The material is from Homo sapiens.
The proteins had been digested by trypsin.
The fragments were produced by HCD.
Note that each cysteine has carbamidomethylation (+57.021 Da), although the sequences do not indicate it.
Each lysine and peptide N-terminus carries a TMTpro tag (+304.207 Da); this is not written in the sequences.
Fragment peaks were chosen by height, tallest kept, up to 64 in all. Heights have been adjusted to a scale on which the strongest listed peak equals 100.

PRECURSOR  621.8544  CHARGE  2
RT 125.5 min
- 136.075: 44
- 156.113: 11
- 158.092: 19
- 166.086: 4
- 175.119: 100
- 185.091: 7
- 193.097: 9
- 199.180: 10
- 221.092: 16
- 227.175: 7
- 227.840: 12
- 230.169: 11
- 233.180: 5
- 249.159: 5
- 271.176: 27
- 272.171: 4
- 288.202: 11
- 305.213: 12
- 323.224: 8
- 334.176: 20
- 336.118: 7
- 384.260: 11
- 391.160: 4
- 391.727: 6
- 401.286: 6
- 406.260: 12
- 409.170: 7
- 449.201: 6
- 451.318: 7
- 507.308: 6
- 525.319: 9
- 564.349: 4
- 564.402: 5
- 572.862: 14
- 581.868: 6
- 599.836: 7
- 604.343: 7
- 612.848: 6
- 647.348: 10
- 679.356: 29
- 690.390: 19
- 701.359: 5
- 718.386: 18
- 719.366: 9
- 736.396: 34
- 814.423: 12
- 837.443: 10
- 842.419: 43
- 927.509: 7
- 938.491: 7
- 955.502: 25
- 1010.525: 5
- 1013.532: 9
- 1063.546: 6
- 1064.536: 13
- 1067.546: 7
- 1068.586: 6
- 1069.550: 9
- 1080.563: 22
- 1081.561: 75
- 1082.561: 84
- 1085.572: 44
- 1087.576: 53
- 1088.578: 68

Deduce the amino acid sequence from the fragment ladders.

In neutral form, the 2+ precursor at m/z 621.8544 has a mass of 1241.694 Da.

y ladder, starting at 19.018 for water plus a proton, read from the C-terminus:
y1 175.119: +156.101 = R
y2 288.202: +113.083 = L/I
y3 401.286: +113.084 = L/I
y4 564.349: +163.063 = Y
y6 736.396: +172.047 = maybe D + G; order not shown
y7 837.443: +101.047 = T
MH+ minus the last y ion: 405.26 = T with the terminal +304.21

b series (read from the N-terminus; start 1.007, a proton):
b1 406.260: +405.253 = T with the terminal +304.21
b2 507.308: +101.048 = T
b4 679.356: +172.048 = maybe D + G; order not shown
b5 842.419: +163.063 = Y
b6 955.502: +113.083 = L/I
b7 1068.586: +113.084 = L/I
Delta mass, final b ion to full peptide (MH+ minus water): 156.10 = R

From these steps alone: TT<172.048>YLLR. I and L are not distinguished.

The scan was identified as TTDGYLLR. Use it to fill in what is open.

Gap 172.048 -> DG (172.048)
Whole peptide: calculated 1241.694 Da, measured 1241.694.

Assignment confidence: secure
Fragment annotation: 136.075 [Imm-Y], 158.092 [y1-NH3], 175.119 [y1], 271.176 [y2-NH3], 288.202 [y2], 305.213 [cleaved tag], 334.176 [int. GYL], 336.118 [int. DGY], 384.260 [y3-NH3], 401.286 [y3], 406.260 [b1], 449.201 [int. DGYL], 507.308 [b2], 564.349 [y4], 604.343 [y5-NH3], 612.848 [precursor-H2O^2], 679.356 [b4], 718.386 [y6-H2O], 719.366 [y6-NH3], 736.396 [y6], 814.423 [a5], 837.443 [y7], 842.419 [b5], 927.509 [a6], 955.502 [b6], 1068.586 [b7]